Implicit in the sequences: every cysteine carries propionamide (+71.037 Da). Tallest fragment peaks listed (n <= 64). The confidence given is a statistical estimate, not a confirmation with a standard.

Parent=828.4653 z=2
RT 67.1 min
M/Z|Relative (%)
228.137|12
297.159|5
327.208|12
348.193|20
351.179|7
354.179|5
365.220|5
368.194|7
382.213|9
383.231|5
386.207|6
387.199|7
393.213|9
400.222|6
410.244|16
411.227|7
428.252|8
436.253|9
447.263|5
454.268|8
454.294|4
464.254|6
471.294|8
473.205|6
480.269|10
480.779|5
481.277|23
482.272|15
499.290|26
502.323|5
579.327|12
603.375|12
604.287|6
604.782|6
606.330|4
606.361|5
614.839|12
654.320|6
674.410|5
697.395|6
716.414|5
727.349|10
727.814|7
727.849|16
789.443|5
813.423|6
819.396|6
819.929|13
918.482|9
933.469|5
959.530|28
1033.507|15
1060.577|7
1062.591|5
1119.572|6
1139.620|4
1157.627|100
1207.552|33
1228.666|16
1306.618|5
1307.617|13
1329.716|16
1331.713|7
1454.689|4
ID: LNVTAPTPQQLQAFK, firm
PTMs: none; Precursor error: +7.1 ppm; Cleavages seen: 8 of 14; From protein: Serine/threonine-protein kinase B-raf (BRAF, P15056); Protein's organism: Homo sapiens; Precursor neutral mass: 1654.916 Da; Cleavage: one end was not made by the enzyme; Order not shown by the fragments: L1-N2, P8-Q10, L11-Q12, A13-K15
Annotated peaks:
228.14  b2
327.21  b3
348.19  y3-17
354.18  PQQ internal
365.22  y3
386.21  NVTA internal
410.24  b4-18
411.23  b4-17
428.25  b4
471.29  a5
480.27  y8^2
481.28  b5-18
499.29  b5
579.33  y10^2
606.33  y11-17^2
606.36  y5
614.84  y11^2
697.40  b7
959.53  y8
1060.58  y9
1139.62  y10-18
1157.63  y10
1228.67  y11
1329.72  y12

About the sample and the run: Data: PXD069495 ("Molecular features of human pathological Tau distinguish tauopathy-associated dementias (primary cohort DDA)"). Origin (species): Homo sapiens. Experimental condition: material: cerebral cortex; clinical group: Alzheimer disease; extract: sarkosyl-insoluble fraction. Protein cleavage by trypsin. The instrument used was timsTOF Pro.